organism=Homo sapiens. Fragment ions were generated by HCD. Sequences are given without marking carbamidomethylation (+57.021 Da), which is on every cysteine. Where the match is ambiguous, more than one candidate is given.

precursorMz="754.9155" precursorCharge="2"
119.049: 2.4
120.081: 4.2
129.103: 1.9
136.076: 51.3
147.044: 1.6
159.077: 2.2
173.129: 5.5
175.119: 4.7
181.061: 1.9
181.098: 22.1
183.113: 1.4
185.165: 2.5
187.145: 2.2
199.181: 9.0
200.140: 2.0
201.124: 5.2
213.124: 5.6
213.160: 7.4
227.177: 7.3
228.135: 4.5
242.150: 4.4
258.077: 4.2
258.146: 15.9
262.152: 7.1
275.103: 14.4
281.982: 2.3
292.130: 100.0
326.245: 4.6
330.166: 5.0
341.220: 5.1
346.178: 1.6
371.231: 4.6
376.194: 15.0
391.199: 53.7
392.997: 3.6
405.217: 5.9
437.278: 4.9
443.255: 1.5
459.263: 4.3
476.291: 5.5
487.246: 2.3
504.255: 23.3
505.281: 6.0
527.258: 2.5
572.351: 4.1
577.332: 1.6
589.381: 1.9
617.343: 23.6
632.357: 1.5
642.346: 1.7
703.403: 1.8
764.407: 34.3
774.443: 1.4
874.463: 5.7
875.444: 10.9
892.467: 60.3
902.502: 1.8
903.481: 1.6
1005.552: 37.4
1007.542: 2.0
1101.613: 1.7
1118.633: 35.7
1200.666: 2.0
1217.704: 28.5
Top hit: YQVLIQFLQNSR
Match confidence: 99%
Mods: none
Calculated monoisotopic mass: 1507.8147 Da
Precursor mass error: +1.1 ppm
Bonds covered: 10 of 11
Precursor neutral mass: 1507.816 Da
Labelled peaks:
ion	m/z
Imm-F	120.081
Imm-Y	136.076
y1	175.119
internal VL-CO	185.165
internal LI-CO	199.181
internal QV-CO	200.140
internal VL	213.160
internal LI	227.177
internal QV	228.135
internal IQ	242.150
y2	262.152
b2-NH3	275.103
b2	292.130
internal VLI	326.245
internal QVL	341.220
y3	376.194
b3	391.199
y4	504.255
y5	617.343
y6	764.407
y7-H2O	874.463
y7-NH3	875.444
y7	892.467
y8	1005.552
y9-NH3	1101.613
y9	1118.633
y10	1217.704